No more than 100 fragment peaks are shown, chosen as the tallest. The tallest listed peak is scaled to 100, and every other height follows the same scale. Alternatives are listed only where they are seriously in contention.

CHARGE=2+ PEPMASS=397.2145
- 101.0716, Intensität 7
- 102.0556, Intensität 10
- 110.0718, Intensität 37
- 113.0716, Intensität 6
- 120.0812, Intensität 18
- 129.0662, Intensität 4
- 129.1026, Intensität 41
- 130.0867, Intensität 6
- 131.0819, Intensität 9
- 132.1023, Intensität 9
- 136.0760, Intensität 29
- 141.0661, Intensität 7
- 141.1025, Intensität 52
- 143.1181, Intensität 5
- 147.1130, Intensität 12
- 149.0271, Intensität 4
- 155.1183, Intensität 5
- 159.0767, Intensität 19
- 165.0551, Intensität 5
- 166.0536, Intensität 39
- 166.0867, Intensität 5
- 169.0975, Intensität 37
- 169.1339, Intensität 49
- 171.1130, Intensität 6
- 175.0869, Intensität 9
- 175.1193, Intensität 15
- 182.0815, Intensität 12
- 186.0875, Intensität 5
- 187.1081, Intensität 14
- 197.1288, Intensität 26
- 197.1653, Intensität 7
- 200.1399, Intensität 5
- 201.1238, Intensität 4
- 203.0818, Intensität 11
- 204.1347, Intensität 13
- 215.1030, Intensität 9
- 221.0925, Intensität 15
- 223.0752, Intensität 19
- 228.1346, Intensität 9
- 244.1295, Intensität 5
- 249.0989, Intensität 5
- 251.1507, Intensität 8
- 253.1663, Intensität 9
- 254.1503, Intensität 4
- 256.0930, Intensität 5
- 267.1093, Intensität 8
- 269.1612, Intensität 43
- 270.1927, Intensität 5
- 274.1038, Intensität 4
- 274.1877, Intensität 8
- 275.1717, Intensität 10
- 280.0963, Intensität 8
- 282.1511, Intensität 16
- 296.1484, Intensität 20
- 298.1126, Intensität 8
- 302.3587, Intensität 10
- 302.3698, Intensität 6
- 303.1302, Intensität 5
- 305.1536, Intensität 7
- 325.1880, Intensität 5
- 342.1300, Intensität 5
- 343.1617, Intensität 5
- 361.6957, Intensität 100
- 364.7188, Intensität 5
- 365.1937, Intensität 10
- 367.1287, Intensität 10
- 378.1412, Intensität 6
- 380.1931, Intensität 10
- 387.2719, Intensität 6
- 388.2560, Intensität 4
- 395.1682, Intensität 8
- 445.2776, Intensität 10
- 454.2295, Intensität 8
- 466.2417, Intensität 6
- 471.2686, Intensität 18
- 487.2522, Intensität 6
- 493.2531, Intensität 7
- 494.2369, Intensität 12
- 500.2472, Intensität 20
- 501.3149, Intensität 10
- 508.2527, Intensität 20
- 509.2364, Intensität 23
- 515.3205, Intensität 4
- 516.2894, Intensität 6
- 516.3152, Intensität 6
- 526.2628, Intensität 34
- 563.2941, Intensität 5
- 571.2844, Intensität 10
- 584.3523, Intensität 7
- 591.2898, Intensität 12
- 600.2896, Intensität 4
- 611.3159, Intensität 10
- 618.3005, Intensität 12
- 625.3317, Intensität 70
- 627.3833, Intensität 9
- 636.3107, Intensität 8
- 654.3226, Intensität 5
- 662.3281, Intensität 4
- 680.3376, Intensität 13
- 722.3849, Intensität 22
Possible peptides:
- APVQEHL | fairly high, 95%
Mods: none; Precursor error: +1.8 ppm; Intensity explained: 39%; Source protein: Septum site-determining protein MinD (minD, A0A2S6EY78); Position in protein: 171-177; Protein's organism: Legionella pneumophila; Measured neutral mass: 792.414 Da; Termini: one end was not made by the enzyme; Residues whose order the peaks leave open: Q4-E5
Assignments:
132.1023 → y1
269.1612 → y2
526.2628 → y4
625.3317 → y5
722.3849 → y6
361.6957 → y6++
169.0975 → b2
662.3281 → b6
251.1507 → y2-H2O
380.1931 → y3-H2O
508.2527 → y4-H2O
509.2364 → y4-NH3
141.1025 → a2
325.1880 → internal-PVQ
395.1682 → internal-QEH
454.2295 → internal-PVQE
494.2369 → internal-VQEH
591.2898 → internal-PVQEH
101.0716 → immonium Q
102.0556 → immonium E
110.0718 → immonium H

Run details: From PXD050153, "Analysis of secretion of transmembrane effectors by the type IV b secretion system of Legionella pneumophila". Sample from Legionella pneumophila. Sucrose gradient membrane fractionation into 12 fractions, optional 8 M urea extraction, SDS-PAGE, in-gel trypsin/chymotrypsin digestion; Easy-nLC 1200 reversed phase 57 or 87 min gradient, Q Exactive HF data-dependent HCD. The proteins had been digested by trypsin. Tandem mass spectra were obtained by HCD.